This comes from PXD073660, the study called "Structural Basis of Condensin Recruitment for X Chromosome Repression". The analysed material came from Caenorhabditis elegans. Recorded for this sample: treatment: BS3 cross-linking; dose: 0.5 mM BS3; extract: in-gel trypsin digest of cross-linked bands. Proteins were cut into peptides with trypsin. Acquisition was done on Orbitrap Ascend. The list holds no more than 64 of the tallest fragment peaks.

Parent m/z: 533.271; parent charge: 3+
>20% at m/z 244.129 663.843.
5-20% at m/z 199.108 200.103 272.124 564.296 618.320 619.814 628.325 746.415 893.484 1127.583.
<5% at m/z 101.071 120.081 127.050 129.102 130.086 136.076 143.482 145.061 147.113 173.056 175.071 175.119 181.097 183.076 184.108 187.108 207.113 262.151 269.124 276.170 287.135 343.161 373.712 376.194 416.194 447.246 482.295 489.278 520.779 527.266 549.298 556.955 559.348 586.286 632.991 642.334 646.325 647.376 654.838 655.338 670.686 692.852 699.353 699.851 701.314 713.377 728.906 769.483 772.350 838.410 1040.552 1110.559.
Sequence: [Carbamidomethyl]-DVAQSFFKELNSR - 55%; else D[Carbamidomethyl]VAQSFFKELNSR - 35%
These differ only in where the modification sits.
From protein: Condensin complex subunit 1 (dpy-28, Q9U2M1); Position in protein: 1255-1267; Protein's organism: Caenorhabditis elegans; Neutral mass: 1596.791 Da
Peaks accounted for for the first candidate: 101.07 -> imm Q | 120.08 -> imm F | 145.06 -> a1 | 173.06 -> b1 | 175.12 -> y1 | 200.10 -> int. AQ | 244.13 -> a2 | 262.15 -> y2 | 269.12 -> int. AQS-H2O | 272.12 -> b2 | 276.17 -> int. FK | 287.14 -> int. AQS | 343.16 -> b3 | 373.71 -> y6++ | 376.19 -> y3 | 447.25 -> y7++ | 489.28 -> y4 | 520.78 -> y8++ | 527.27 -> precursor-H2O+++ | 564.30 -> y9++ | 618.32 -> y5 | 619.81 -> y10-NH3++ | 628.33 -> y10++ | 654.84 -> y11-H2O++ | 655.34 -> y11-H2O++ isotope | 663.84 -> y11++ | 713.38 -> y12++ | 746.42 -> y6 | 893.48 -> y7 | 1040.55 -> y8 | 1110.56 -> y9-NH3 | 1127.58 -> y9